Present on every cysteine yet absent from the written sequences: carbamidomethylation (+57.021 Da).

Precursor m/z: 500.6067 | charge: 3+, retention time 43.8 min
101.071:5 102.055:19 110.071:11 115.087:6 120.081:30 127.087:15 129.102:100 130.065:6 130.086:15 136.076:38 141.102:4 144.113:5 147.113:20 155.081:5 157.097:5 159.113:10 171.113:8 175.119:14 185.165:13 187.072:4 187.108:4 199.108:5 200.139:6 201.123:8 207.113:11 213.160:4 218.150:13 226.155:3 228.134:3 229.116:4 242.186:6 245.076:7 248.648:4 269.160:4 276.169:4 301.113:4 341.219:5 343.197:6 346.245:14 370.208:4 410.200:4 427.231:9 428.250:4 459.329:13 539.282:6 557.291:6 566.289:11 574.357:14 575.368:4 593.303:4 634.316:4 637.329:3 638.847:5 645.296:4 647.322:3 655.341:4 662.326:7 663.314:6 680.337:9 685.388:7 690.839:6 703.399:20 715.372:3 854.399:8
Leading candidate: (carb)-TPKGPSSVEDIKAK, 99%
Elemental formula: C64H110N18O23
Calculated monoisotopic mass: 1498.7991 Da
Error: -0.6 ppm
Bonds covered: 8 of 13
Protein match: Nucleophosmin (NPM1, P06748)
Organism: Homo sapiens
Order not shown by the fragments: T1-K3, P5-V8
Peak assignments:
129.102	y1-H2O+
703.399	y6+
147.113	y1+
102.055	imm E
130.086	y1-NH3+
346.245	y3+
574.357	y5+
218.150	y2+
459.329	y4+
427.231	b4+
680.337	b7-H2O+
201.123	y2-NH3+
685.388	y6-H2O+
200.139	y2-H2O+
557.291	y11-NH3++
343.197	y6-H2O++
428.250	int DIKA
593.303	b6-H2O+
410.200	b4-NH3+
370.208	b3+

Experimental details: The sample was prepared from Homo sapiens. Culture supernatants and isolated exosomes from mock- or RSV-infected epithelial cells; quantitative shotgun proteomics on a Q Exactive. The proteins were cleaved with trypsin. These are HCD spectra.